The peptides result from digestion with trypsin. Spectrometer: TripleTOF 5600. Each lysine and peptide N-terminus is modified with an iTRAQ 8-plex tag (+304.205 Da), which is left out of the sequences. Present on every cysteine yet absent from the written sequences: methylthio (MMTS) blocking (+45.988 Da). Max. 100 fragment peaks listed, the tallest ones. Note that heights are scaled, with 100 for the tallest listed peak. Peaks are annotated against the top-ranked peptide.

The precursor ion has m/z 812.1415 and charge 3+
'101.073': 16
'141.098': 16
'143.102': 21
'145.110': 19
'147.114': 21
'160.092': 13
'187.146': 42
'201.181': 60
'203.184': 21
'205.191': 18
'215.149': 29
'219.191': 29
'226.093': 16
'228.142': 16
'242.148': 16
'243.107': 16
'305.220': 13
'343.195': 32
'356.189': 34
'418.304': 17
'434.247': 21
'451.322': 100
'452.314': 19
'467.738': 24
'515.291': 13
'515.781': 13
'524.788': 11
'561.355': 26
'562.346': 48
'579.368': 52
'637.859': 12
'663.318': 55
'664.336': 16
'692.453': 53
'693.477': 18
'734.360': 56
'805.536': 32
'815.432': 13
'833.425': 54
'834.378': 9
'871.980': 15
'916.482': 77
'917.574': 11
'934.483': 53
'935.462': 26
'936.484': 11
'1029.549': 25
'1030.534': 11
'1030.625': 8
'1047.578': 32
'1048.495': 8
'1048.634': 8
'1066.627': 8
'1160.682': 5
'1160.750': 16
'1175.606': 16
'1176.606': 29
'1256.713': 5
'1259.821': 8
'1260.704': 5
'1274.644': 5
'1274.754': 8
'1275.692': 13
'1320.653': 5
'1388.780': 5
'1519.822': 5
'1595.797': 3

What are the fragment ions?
[(451.32, "y1 +K"), (579.37, "y2 +Q"), (692.45, "y3 +I"), (805.54, "y4 +L"), (1160.75, "y7 +LNQ"), (1259.82, "y8 +V"), (434.25, "b1 +E"), (663.32, "b3 +ND"), (734.36, "b4 +A"), (833.43, "b5 +V"), (934.48, "b6 +T"), (1047.58, "b7 +I"), (1175.61, "b8 +Q"), (562.35, "y2-NH3"), (1030.63, "y6-NH3"), (815.43, "b5-H2O"), (916.48, "b6-H2O"), (1029.55, "b7-H2O"), (1030.53, "b7-NH3"), (242.15, "int(IQ)"), (243.11, "int(NQ)"), (343.20, "int(TIQ)"), (356.19, "int(LNQ)")]

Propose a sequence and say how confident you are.
ENDAVTIQVLNQLIQK
Confidence in the match: firm
Close rivals: nothing close

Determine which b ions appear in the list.
b1, b3, b4, b5, b6, b7 and b8.